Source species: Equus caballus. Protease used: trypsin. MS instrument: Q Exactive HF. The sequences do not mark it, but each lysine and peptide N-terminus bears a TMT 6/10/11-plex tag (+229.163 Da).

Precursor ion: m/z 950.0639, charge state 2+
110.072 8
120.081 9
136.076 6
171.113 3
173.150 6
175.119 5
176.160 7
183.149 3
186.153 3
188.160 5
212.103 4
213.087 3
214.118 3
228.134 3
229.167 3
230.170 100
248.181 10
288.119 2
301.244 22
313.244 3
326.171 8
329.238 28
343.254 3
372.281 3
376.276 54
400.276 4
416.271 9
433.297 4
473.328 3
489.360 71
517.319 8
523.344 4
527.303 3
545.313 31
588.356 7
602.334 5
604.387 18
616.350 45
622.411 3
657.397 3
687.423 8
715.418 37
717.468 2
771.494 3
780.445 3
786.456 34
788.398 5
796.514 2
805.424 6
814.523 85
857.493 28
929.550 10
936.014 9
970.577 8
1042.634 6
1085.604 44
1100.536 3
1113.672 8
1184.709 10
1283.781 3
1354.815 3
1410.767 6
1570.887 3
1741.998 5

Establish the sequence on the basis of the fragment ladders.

The precursor m/z of 950.0639 at charge 2+ translates to a neutral mass of 1898.113 Da.

y ions read from the C-terminal end; the starting point is water plus a proton (19.018):
y1 376.276: +357.258 = K(+229.16)
y2 489.360: +113.084 = L/I
y3 604.387: +115.027 = D
y4 717.468: +113.081 = L/I
y5 814.523: +97.055 = P
y6 929.550: +115.027 = D
y7 1042.634: +113.084 = L/I
y8 1113.672: +71.038 = A
y9 1184.709: +71.037 = A
y10 1283.781: +99.072 = V
y11 1354.815: +71.034 = A
y13 1570.887: +216.072 = a gap (could be D + T, or E + S, in either order)
What is left from the last y ion to MH+: 328.23 = V with the terminal +229.16

From the N-terminus, the b series, with one proton (1.007) as its origin:
b1 329.238: +328.231 = V with the terminal +229.16
b2 416.271: +87.033 = S
b3 545.313: +129.042 = E
b4 616.350: +71.037 = A
b5 715.418: +99.068 = V
b6 786.456: +71.038 = A
b7 857.493: +71.037 = A
b8 970.577: +113.084 = L/I
b9 1085.604: +115.027 = D
b 1410.767: +325.163 = residues left unassigned
Whole peptide (MH+, less water) minus the last b ion: 470.34 = a gap (could be K(+229.16) + L/I, in either order)

The matching sequence is VSEAVAALDPIDLK, which has a calculated mass of 1898.113 Da. The masses do not tell L from I, so that choice is not read from the ladders.

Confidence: 0.99
What each peak is: 171.113 = int. AV | 213.087 = int. DP | 230.170 = intact tag | 288.119 = int. SEA | 301.244 = a(1)+ | 326.171 = int. LDP | 329.238 = b(1)+ | 376.276 = y(1)+ | 416.271 = b(2)+ | 489.360 = y(2)+ | 517.319 = a(3)+ | 527.303 = b(3)-H2O+ | 545.313 = b(3)+ | 588.356 = a(4)+ | 604.387 = y(3)+ | 616.350 = b(4)+ | 687.423 = a(5)+ | 715.418 = b(5)+ | 717.468 = y(4)+ | 786.456 = b(6)+ | 796.514 = y(5)-H2O+ | 814.523 = y(5)+ | 857.493 = b(7)+ | 929.550 = y(6)+ | 970.577 = b(8)+ | 1042.634 = y(7)+ | 1085.604 = b(9)+ | 1113.672 = y(8)+ | 1184.709 = y(9)+ | 1283.781 = y(10)+ | 1354.815 = y(11)+ | 1410.767 = b(12)+ | 1570.887 = y(13)+